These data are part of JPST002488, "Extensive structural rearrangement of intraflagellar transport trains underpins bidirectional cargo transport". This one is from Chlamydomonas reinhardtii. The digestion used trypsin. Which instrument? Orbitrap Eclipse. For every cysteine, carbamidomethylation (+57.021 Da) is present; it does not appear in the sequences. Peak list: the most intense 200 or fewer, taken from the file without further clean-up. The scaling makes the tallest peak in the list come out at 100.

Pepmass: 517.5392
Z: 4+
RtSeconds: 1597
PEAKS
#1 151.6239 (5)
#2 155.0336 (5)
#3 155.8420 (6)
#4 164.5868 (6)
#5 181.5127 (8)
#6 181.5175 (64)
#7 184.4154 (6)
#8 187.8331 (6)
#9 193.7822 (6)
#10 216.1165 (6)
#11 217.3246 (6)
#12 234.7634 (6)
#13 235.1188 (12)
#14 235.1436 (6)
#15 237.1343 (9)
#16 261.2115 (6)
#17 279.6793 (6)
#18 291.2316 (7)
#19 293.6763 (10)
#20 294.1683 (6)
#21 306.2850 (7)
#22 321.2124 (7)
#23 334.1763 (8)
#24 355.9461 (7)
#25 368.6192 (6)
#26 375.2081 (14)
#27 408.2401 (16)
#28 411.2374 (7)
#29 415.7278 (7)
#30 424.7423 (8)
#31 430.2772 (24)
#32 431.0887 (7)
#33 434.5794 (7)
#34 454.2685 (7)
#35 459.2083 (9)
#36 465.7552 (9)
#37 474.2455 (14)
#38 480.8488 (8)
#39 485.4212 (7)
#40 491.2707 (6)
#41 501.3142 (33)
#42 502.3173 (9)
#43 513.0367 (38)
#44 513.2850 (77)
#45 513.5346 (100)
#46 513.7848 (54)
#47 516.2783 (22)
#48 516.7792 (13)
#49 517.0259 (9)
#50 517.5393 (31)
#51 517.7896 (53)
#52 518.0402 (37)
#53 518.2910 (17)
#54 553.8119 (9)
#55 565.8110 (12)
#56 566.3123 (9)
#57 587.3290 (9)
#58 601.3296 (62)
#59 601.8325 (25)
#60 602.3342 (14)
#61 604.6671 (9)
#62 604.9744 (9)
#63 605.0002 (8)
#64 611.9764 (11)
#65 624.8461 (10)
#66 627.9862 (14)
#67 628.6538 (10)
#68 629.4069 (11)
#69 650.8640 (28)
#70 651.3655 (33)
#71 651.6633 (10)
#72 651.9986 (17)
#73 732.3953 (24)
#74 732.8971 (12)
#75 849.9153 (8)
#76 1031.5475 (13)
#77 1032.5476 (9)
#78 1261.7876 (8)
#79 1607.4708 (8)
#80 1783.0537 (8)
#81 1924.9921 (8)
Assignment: QKPHIYVAVTDADKAAALR
Estimated confidence: high
Alternative assignments: none
Elemental formula: C92H151N27O27
Error: +0.2 ppm
Explained intensity: 66%
Backbone bonds with an ion: 11 of 18
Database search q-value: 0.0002
Source protein: valine--tRNA ligase (CHLRE_12g537100v5, A0A2K3D577)
Position in protein: 1163-1181
Taxon: Chlamydomonas reinhardtii
Precursor neutral mass: 2066.128 Da
Residues whose order the peaks leave open: Q1-H4, A12-D13, A16-R19
Assigned peaks: 430.2772 is y4, 501.3142 is y5, 629.4069 is y6, 408.2401 is y8++, 465.7552 is y9++, 1031.5475 is y10, 565.8110 is y11++, 601.3296 is y12++, 650.8640 is y13++, 732.3953 is y14++, 491.2707 is b4, 474.2455 is b4-NH3, 237.1343 is b4-H2O++, 587.3290 is b5-NH3, 293.6763 is b5-H2O++, 294.1683 is b5-NH3++, 375.2081 is b6-H2O++, 424.7423 is b7-H2O++, 513.0367 is p-H2O++++, 513.2850 is p-NH3++++, 517.5393 is p++++, 235.1188 is internal PH, 334.1763 is internal YVA, 502.3173 is y5 isotope, 513.5346 is p-NH3++++ isotope, 513.7848 is p-NH3++++ 2nd isotope, 517.7896 is p++++ isotope, 518.0402 is p++++ 2nd isotope, 518.2910 is p++++ 3rd isotope, 566.3123 is y11++ isotope, 601.8325 is y12++ isotope, 602.3342 is y12++ 2nd isotope, 651.3655 is y13++ isotope, 732.8971 is y14++ isotope, 1032.5476 is y10 isotope